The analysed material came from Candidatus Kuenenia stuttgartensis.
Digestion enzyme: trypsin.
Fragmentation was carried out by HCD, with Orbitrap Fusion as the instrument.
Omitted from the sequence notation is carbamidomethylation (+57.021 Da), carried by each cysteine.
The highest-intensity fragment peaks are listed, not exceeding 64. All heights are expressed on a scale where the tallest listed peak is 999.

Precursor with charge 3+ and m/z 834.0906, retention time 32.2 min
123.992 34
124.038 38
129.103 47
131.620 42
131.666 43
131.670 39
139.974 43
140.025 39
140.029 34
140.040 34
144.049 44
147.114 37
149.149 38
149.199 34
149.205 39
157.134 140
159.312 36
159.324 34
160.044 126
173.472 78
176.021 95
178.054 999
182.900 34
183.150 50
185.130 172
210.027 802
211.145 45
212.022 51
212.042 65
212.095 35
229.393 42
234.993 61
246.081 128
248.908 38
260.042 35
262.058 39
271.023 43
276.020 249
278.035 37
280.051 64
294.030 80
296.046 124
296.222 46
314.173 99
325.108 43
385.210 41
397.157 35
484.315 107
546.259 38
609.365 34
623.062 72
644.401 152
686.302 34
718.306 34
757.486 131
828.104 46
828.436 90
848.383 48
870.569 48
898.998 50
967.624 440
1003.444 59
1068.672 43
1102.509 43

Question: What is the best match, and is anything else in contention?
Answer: ALEAGEDPYGVESNTPIIGLDLVK (fairly high, 90%)

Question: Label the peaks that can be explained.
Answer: 967.624 [y9]; 185.130 [b2]; 644.401 [y6]; 157.134 [a2]; 757.486 [y7]; 484.315 [y9^2]; 314.173 [b3]; 828.436 [parent-H2O^3 iso1]; 1003.444 [b10]; 898.998 [y17-H2O^2]; 870.569 [y8]; 129.103 [y1-H2O]; 828.104 [parent-H2O^3]; 1068.672 [y10]; 1102.509 [b11]; 385.210 [b4]; 546.259 [internal PYGVE]; 147.114 [y1]; 609.365 [internal PIIGLD]; 686.302 [b7]

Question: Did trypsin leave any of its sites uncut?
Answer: Zero.

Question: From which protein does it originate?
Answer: Hydrazine synthase subunit gamma (kuste2860, Q1Q0T3, Kuenenia stuttgartiensis), residues 270 to 293; number of other genes with the same peptide: 1.

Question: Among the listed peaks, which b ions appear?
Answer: b2, b3, b4, b7, b10 and b11.